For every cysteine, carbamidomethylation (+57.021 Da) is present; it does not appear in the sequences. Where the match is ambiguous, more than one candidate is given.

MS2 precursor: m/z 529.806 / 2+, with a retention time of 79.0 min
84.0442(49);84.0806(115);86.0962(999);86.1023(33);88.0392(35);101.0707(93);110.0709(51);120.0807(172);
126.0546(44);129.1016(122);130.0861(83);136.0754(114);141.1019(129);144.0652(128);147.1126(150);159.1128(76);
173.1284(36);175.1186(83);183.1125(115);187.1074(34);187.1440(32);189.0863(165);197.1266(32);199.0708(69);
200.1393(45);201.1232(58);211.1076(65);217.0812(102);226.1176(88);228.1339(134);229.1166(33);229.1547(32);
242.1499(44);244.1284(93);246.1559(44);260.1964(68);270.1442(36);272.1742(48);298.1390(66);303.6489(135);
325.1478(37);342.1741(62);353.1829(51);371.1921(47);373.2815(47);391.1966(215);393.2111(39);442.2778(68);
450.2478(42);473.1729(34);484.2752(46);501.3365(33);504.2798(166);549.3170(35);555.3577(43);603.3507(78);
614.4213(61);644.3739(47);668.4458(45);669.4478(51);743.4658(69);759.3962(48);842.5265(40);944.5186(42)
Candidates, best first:
  DTVELQLLK [99%]
Chemical formula: C47H83N11O16 | Calculated mass: 1057.6019 Da | Intensity explained: 46% | Backbone bonds with an ion: 7 of 8 | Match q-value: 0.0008 | Protein match: Pseudouridylate synthase TRUB2, mitochondrial (TRUB2, O95900) | Protein positions: 28-36 | Taxon: Homo sapiens | Order taken from the database: D1-T2
Peak labels:
y1 +K: 147.11
y2 +L: 260.20
y3 +L: 373.28
y4 +Q: 501.34
y5 +L: 614.42
y6 +E: 743.47
y7 +V: 842.53
b2 +DT: 217.08
y1-H2O: 129.10
y1-NH3: 130.09
b2-H2O: 199.07
b3-H2O: 298.14
a1: 88.04
a2: 189.09
internal-ELQ-H2O: 353.18
internal-ELQ: 371.19
internal-ELQL: 484.28
imm(E-H2O): 84.04
imm(K-NH3): 84.08
imm(L/I): 86.10
imm(Q): 101.07

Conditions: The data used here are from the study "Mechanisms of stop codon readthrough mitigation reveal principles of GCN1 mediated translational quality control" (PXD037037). Species listed for the study: Caenorhabditis elegans and Homo sapiens. Proteins were cut into peptides with trypsin. Fragmentation by HCD; spectra measured on Q Exactive HF.